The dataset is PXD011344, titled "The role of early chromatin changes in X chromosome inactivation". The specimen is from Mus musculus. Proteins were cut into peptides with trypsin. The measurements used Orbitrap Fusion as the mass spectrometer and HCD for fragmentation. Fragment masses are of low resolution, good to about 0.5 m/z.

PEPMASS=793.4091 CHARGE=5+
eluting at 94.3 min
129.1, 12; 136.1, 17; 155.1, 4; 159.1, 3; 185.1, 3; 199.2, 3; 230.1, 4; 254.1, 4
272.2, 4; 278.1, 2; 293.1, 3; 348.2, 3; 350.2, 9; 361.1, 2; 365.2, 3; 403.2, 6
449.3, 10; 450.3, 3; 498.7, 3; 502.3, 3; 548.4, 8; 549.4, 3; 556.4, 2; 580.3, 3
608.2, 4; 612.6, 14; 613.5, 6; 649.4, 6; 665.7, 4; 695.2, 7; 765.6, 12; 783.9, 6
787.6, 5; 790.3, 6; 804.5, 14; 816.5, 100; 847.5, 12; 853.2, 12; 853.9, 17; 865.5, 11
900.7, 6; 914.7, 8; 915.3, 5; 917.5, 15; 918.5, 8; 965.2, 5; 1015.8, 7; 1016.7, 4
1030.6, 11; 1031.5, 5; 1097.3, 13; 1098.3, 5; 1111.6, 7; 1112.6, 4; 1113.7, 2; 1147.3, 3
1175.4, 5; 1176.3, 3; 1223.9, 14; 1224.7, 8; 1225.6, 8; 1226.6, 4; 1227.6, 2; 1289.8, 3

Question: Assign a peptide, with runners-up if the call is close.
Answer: VIHVVTSEMDNYEPGVYTEKVLEATKLLSNTVMPR
Confidence: very high, 99%
Alternatives: none found

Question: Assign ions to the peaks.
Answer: 136.1: imm(Y), 185.1: a2+, 254.1: y2-H2O+, 272.2: y2+, 350.2: b3+, 403.2: y3+, 449.3: b4+, 450.3: b4+ isotope, 498.7: b9++, 502.3: y4+, 548.4: b5+, 549.4: b5+ isotope, 556.4: b10++, 649.4: b6+, 804.5: y7+, 816.5: y22+++, 847.5: b8-H2O+, 853.2: y23-H2O+++, 865.5: b8+, 900.7: y16++, 917.5: y8+, 918.5: y8+ isotope, 965.2: y17++, 1015.8: y18++, 1030.6: y9+, 1031.5: y9+ isotope, 1097.3: y19++, 1111.6: b10+, 1112.6: b10+ isotope, 1223.9: y22++, 1225.6: b11+, 1226.6: b11+ isotope

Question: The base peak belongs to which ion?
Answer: That's y22+++ at m/z 816.5, in other words the last 22 residues (PGVYTEKVLEATKLLSNTVMPR), charge 3+.